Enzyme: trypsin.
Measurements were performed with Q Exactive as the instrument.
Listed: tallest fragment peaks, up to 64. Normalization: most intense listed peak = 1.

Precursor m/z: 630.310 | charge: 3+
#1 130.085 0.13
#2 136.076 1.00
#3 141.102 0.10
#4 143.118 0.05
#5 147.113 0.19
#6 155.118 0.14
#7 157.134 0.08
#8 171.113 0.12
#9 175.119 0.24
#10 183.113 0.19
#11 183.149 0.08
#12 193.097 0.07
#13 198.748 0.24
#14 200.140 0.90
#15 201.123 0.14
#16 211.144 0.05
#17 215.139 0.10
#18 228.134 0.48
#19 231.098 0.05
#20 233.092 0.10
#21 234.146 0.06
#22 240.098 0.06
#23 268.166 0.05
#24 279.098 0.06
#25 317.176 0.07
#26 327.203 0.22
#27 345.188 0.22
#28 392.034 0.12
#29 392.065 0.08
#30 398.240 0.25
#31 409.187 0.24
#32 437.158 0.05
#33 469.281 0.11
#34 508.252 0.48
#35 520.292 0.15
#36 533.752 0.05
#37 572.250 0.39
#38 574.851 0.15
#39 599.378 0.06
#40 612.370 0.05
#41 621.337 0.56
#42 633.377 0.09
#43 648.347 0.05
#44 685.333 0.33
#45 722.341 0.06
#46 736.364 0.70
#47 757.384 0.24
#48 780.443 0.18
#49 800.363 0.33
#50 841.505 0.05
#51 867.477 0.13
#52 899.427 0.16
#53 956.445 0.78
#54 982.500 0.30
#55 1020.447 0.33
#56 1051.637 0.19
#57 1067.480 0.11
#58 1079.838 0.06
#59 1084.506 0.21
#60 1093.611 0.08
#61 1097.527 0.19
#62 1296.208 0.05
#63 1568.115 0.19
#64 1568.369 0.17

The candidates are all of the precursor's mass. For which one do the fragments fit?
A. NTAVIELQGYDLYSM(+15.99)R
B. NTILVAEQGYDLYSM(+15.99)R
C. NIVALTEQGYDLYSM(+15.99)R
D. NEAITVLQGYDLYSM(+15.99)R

Answer C: NIVALTEQGYDLYSM(+15.99)R. b and y ions with a match: 6 for A, 7 for B, 10 for C and 6 for D.

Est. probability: 99%
Peaks accounted for: 136.076 [imm Y], 200.140 [a2], 956.445 [y8-CH4SO], 736.364 [y6-CH4SO], 621.337 [y5-CH4SO], 508.252 [y4-CH4SO], 228.134 [b2], 572.250 [y4], 685.333 [y5], 1020.447 [y8], 800.363 [y6], 398.240 [b4], 175.119 [y1], 409.187 [y3], 327.203 [b3], 345.188 [y3-CH4SO], 1084.506 [y9-CH4SO], 899.427 [y7-CH4SO], 612.370 [b6]
Further peaks fit a co-eluting peptide: YDDSFITIMR/2 at m/z 630.80, with 279.098 [b2], 520.292 [y4], 633.377 [y5], 780.443 [y6], 867.477 [y7], 982.500 [y8], 1097.527 [y9]